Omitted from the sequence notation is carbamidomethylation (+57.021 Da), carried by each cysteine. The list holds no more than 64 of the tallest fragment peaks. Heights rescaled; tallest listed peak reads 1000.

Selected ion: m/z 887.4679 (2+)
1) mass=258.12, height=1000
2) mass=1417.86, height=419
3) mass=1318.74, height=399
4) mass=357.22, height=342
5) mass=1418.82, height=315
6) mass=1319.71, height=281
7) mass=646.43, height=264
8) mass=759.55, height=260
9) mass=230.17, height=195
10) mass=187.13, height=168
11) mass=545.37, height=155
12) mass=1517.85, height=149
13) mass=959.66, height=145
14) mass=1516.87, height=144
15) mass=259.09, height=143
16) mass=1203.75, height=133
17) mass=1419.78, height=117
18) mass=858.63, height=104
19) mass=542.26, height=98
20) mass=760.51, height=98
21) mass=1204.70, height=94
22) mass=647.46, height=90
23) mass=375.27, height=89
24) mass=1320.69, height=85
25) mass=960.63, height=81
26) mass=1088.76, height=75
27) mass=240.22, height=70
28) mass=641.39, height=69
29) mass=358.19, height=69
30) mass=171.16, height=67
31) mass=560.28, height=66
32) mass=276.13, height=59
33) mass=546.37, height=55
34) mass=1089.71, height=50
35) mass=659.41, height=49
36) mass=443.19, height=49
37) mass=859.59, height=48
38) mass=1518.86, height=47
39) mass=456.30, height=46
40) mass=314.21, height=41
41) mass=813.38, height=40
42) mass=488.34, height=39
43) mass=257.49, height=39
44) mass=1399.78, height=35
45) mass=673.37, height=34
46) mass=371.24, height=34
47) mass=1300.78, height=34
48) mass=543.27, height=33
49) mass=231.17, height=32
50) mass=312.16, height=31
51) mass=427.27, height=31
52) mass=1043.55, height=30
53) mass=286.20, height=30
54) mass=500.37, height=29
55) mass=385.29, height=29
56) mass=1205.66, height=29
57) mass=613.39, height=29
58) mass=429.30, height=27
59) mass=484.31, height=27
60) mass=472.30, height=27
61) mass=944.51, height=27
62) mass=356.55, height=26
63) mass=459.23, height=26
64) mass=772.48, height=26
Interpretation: AWVVDDETVITGLVEK
Reliability: 99%
Modifications: none | Theoretical neutral mass: 1772.9196 Da | Share of listed intensity explained: 75% | Bond coverage: 13 of 15 | Measured neutral mass: 1772.921 Da | Order not fixed by the main ion series: A1-W2, E15-K16
Assignments:
1) mass=258.12, height=1000 b(2)
2) mass=1417.86, height=419 y(13)
3) mass=1318.74, height=399 y(12)
4) mass=357.22, height=342 b(3)
5) mass=1418.82, height=315 y(13) 13C
6) mass=1319.71, height=281 y(12) 13C
7) mass=646.43, height=264 y(6)
8) mass=759.55, height=260 y(7)
9) mass=230.17, height=195 a(2)
10) mass=187.13, height=168 unknown
11) mass=545.37, height=155 y(5)
12) mass=1517.85, height=149 y(14) 13C
13) mass=959.66, height=145 y(9)
14) mass=1516.87, height=144 y(14)
15) mass=259.09, height=143 unknown
16) mass=1203.75, height=133 y(11)
17) mass=1419.78, height=117 unknown
18) mass=858.63, height=104 y(8)
19) mass=542.26, height=98 unknown
20) mass=760.51, height=98 y(7) 13C
21) mass=1204.70, height=94 y(11) 13C
22) mass=647.46, height=90 y(6) 13C
23) mass=375.27, height=89 y(3)
24) mass=1320.69, height=85 unknown
25) mass=960.63, height=81 y(9) 13C
26) mass=1088.76, height=75 y(10)
27) mass=240.22, height=70 b(2)-H2O
28) mass=641.39, height=69 unknown
29) mass=358.19, height=69 unknown
30) mass=171.16, height=67 unknown
31) mass=560.28, height=66 unknown
32) mass=276.13, height=59 y(2)
33) mass=546.37, height=55 y(5) 13C
34) mass=1089.71, height=50 y(10) 13C
35) mass=659.41, height=49 unknown
36) mass=443.19, height=49 unknown
37) mass=859.59, height=48 y(8) 13C
38) mass=1518.86, height=47 unknown
39) mass=456.30, height=46 b(4)
40) mass=314.21, height=41 unknown
41) mass=813.38, height=40 unknown
42) mass=488.34, height=39 y(4)
43) mass=257.49, height=39 unknown
44) mass=1399.78, height=35 unknown
45) mass=673.37, height=34 unknown
46) mass=371.24, height=34 unknown
47) mass=1300.78, height=34 y(12)-H2O
48) mass=543.27, height=33 unknown
49) mass=231.17, height=32 unknown
50) mass=312.16, height=31 unknown
51) mass=427.27, height=31 unknown
52) mass=1043.55, height=30 unknown
53) mass=286.20, height=30 unknown
54) mass=500.37, height=29 unknown
55) mass=385.29, height=29 unknown
56) mass=1205.66, height=29 unknown
57) mass=613.39, height=29 unknown
58) mass=429.30, height=27 unknown
59) mass=484.31, height=27 unknown
60) mass=472.30, height=27 unknown
61) mass=944.51, height=27 unknown
62) mass=356.55, height=26 unknown
63) mass=459.23, height=26 unknown
64) mass=772.48, height=26 unknown

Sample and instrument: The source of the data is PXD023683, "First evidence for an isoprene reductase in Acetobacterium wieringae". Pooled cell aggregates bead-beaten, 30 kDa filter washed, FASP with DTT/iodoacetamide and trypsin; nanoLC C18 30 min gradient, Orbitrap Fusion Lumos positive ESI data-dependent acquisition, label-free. Sample conditions: organism: enrichment culture (Acetobacterium wieringae and Comamonas sp.); material: cells; medium: H2/bicarbonate minimal medium; treatment: isoprene; time: 10 days. Digestion enzyme: trypsin. Fragment spectra were generated by HCD and measured on Orbitrap Fusion Lumos. MS2 resolution: low (0.5 m/z tolerance).